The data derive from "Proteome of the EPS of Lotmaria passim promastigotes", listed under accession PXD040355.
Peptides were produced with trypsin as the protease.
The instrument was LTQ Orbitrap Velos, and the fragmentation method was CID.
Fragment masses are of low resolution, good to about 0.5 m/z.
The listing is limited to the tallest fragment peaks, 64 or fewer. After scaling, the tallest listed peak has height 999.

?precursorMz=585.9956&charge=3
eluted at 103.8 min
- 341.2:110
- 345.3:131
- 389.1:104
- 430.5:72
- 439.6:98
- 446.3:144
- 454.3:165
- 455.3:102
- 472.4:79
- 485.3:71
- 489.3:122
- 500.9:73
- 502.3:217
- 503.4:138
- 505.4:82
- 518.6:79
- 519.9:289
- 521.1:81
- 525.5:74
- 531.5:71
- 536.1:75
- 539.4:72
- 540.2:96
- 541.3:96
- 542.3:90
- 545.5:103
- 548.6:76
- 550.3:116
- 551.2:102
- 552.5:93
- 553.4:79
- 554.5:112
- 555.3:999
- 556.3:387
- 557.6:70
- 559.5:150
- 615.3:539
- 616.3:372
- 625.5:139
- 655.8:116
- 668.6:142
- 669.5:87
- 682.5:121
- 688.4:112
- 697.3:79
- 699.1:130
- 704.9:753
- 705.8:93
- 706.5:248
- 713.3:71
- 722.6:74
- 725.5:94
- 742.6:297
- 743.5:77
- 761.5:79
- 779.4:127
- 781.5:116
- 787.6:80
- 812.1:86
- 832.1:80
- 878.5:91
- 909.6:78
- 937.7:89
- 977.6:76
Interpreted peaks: 345.3: y3 +GLR, 446.3: y4 +T, 559.5: y5 +L, 616.3: y6 +G, 779.4: y7 +Y, 977.6: b9, 489.3: b9^2+, 655.8: b12^2+ +YGL, 706.5: b13^2+ +T, 761.5: y7-H2O, 697.3: b13-H2O^2+, 439.6: b8^2+ or y8^2+, 878.5: y8 or b8
Matches:
  LHVVNDSIVYGLTGLR	90%
Modified residues: none
Chemical formula: C79H130N22O23
Monoisotopic mass: 1754.9679 Da
Precursor error: -1.7 ppm
Backbone bonds with an ion: 5 of 15
Order not shown by the fragments: L1-V9, G14-R16